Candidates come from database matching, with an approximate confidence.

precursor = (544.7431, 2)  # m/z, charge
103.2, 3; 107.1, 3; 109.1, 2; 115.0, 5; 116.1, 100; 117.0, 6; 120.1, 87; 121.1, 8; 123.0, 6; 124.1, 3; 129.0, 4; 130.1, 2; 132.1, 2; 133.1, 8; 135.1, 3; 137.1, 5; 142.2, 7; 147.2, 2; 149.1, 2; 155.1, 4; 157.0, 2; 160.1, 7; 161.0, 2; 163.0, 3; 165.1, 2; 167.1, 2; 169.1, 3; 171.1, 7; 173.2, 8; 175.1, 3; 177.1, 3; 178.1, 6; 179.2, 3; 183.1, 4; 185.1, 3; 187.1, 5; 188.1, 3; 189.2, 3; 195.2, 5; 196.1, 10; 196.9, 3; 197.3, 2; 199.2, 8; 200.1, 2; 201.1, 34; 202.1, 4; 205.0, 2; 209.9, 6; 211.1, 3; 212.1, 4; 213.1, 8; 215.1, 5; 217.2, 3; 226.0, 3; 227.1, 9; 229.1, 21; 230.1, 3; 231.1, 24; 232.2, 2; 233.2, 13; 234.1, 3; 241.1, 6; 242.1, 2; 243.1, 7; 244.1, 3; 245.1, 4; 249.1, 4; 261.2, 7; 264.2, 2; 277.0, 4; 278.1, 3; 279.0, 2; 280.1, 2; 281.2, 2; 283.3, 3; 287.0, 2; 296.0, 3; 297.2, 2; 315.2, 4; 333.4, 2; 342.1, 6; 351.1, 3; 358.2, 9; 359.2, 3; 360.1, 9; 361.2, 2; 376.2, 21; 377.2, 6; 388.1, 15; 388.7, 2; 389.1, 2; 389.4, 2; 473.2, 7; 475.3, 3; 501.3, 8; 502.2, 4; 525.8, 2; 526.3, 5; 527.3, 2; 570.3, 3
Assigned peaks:
m/z 116.1: y1
m/z 231.1: y2
m/z 241.1: b2
m/z 388.1: b3
m/z 501.3: b4
m/z 360.1: y3 or a3
m/z 120.1: F immonium
Ranking:
- (pyro)-QEFLDIEDP - near certain
Modifications: cyclisation to pyroglutamate on the N-terminus
Formula: C49H69N9O19
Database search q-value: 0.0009
Neutral mass: 1087.472 Da

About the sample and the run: The protease here was trypsin. Fragmentation was done with HCD. Expect fragment mass errors of up to 0.5 m/z.